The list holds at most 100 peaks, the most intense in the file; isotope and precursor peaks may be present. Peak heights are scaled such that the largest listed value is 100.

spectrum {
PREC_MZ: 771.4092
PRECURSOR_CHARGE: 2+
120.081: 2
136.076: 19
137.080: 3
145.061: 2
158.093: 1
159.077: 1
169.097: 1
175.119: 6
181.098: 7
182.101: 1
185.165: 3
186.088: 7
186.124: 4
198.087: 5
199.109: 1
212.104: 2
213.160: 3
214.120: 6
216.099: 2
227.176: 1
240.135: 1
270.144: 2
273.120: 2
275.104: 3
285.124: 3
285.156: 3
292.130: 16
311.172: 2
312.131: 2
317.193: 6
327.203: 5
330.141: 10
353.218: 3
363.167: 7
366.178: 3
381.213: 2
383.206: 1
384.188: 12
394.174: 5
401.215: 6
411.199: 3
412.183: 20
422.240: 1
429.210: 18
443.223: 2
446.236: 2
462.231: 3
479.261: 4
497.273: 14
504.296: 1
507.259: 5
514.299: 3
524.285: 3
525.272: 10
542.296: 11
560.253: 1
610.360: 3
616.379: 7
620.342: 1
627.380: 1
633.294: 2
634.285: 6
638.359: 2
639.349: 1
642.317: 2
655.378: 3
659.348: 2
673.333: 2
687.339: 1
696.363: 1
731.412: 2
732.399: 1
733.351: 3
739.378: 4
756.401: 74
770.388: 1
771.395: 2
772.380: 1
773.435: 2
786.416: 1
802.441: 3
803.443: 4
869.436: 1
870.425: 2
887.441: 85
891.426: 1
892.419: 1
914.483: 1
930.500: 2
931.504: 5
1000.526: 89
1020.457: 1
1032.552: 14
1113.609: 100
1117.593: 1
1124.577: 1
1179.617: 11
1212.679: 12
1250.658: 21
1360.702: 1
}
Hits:
- GSANVLIMPNVEAAR - 0.99
Theoretical neutral mass: 1540.8032 Da
Mass error: +0.4 ppm
Residues whose order the peaks leave open: G1-S2, N10-V11
Peak identities: b2 (145.061); y1-NH3 (158.093); int(SA) (159.077); y1 (175.119); int(VL-CO) (185.165); int(AN) (186.088); int(NV-CO) (186.124); b3-H2O (198.087); int(PN) (212.104); int(VL) (213.160); int(NV) (214.120); b3 (216.099); int(LI) (227.176); int(SAN) (273.120); int(ANV) (285.156); int(PNV) (311.172); b4-H2O (312.131); y3 (317.193); int(NVL) (327.203); b4 (330.141); a5 (401.215); b5-H2O (411.199); b5-NH3 (412.183); b5 (429.210); y4 (446.236); a6 (514.299); b6-H2O (524.285); b6-NH3 (525.272); b6 (542.296); a7 (627.380); y6-NH3 (642.317); b7 (655.378); y6 (659.348); y7-NH3 (739.378); y7 (756.401); b8 (786.416); y8-H2O (869.436); y8 (887.441); y9 (1000.526); y10 (1113.609); y11 (1212.679)

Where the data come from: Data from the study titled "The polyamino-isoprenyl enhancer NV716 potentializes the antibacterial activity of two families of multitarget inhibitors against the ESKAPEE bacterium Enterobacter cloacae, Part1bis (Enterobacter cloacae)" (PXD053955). Species: Enterobacter cloacae. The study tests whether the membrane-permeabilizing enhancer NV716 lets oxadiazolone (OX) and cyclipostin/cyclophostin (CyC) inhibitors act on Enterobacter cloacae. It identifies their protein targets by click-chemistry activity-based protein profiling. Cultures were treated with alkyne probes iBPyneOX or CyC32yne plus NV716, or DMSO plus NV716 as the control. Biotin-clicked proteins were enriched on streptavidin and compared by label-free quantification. The sample: strain: ATCC 23355; material: cell lysate; extract: streptavidin enrichment of click-labelled proteins. The proteins underwent trypsin digestion. Mass spectrometer used: Q Exactive Plus. Where isotope peaks gave a fragment's charge, it was converted to its singly charged m/z.